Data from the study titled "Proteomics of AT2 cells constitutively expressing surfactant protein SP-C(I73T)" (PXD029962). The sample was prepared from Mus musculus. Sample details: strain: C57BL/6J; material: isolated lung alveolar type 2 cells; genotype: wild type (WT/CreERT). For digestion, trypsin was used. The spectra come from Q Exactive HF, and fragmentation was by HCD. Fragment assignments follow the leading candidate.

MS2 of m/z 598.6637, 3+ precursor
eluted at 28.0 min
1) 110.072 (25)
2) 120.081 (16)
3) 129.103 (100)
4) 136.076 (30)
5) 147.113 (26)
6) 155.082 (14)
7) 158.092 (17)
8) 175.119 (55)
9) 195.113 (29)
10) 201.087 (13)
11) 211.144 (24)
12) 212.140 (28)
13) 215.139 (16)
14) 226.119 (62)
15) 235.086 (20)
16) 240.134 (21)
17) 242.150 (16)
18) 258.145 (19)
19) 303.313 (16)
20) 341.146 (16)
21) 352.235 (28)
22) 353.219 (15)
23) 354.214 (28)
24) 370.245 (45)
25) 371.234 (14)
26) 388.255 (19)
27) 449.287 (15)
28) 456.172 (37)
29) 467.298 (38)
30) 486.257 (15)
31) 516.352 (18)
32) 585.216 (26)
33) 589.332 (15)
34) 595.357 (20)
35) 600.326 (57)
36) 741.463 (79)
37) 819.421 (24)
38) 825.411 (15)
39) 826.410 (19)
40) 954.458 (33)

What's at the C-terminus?
Lysine [K].

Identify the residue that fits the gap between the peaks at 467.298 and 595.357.
The spacing comes out at 128.059. That corresponds to glutamine (Q), residue mass 128.059.

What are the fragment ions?
147.113 [y1 +K]; 388.255 [y3 +LQ]; 516.352 [y4 +K]; 741.463 [y6 +PQ]; 371.234 [y6²⁺]; 370.245 [b3 +KLQ]; 467.298 [b4 +P]; 595.357 [b5 +Q]; 825.411 [b7 +DD]; 954.458 [b8 +E]; 129.103 [y1-H2O]; 258.145 [y2-NH3]; 352.235 [b3-H2O]; 353.219 [b3-NH3]; 449.287 [b4-H2O]; 341.146 [internal PQD]; 354.214 [internal PQK]; 456.172 [internal PQDD]; 585.216 [internal PQDDE]

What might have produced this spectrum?
KLQPQDDEVPQKLQK
Probability: 99%

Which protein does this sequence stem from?
mRNA cap guanine-N(7) methyltransferase (Rnmt, Q9D0L8), residues 115 to 129.

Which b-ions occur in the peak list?
b3, b4, b5, b7 and b8.

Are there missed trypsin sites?
2, C-terminal to K1 and K12.